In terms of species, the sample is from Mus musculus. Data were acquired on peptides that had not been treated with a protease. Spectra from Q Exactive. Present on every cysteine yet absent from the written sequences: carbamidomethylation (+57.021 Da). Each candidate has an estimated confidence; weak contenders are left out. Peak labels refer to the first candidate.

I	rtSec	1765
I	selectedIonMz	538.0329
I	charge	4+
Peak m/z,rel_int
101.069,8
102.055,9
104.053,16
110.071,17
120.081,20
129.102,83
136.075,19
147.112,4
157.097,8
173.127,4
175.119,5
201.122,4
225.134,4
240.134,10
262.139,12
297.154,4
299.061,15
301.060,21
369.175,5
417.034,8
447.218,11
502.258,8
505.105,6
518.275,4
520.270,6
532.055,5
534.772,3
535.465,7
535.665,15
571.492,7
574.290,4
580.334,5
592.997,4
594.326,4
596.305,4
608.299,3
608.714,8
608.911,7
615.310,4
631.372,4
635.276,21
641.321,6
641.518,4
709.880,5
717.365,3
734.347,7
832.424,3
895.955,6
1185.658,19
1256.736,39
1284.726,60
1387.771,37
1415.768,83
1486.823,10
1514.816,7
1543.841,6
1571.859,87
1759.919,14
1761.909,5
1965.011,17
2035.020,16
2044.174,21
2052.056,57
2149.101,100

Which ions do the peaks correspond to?
101.069	imm. Q
104.053	imm. M
110.071	imm. H
157.097	a2
173.127	internal SI-28
201.122	internal SI
262.139	y2
447.218	y4
635.276	y6
734.347	y7
1185.658	b11
1256.736	a12
1284.726	b12
1387.771	a13
1415.768	b13
1571.859	b15
1759.919	b17
1965.011	y18
2035.020	y19-17
2052.056	y19
2149.101	p

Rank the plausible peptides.
PSIVGRPRHQGVMVGMGQKD, probability 0.99

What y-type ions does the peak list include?
y2, y4, y6, y7, y18 and y19.